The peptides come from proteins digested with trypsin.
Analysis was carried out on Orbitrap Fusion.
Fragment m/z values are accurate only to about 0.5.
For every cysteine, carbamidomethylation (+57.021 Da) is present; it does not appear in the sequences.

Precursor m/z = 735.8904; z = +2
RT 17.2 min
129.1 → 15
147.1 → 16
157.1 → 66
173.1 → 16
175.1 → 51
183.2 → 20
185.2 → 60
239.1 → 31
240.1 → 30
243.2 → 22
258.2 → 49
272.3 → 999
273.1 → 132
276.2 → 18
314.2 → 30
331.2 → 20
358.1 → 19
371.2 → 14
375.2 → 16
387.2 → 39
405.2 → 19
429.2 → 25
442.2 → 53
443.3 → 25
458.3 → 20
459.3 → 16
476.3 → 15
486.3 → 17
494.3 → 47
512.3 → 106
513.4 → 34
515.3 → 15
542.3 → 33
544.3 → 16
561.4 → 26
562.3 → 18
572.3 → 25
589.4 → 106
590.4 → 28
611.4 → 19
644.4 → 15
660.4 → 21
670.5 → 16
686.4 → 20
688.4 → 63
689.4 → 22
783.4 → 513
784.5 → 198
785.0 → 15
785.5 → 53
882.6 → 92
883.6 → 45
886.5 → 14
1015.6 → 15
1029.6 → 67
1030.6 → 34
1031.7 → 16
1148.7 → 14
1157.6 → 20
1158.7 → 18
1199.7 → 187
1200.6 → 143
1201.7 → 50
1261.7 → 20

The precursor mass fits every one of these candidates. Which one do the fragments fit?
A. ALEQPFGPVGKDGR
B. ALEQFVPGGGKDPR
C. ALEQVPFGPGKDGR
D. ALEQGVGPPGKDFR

Chosen: B (ALEQFVPGGGKDPR). Matched b and y ion counts: 10 for A, 18 for B, 10 for C and 8 for D.

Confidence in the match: very strong, 99%
Fragment ions:
m/z 272.3: y2
m/z 783.4: y8
m/z 784.5: y8 iso1
m/z 1199.7: b12
m/z 1200.6: b12 iso1
m/z 589.4: b5
m/z 882.6: y9
m/z 1029.6: y10
m/z 688.4: b6
m/z 185.2: b2
m/z 442.2: b4
m/z 175.1: y1
m/z 883.6: y9 iso1
m/z 387.2: y3
m/z 1030.6: y10 iso1
m/z 314.2: b3
m/z 590.4: b5 iso1
m/z 561.4: a5
m/z 689.4: b6 iso1
m/z 660.4: a6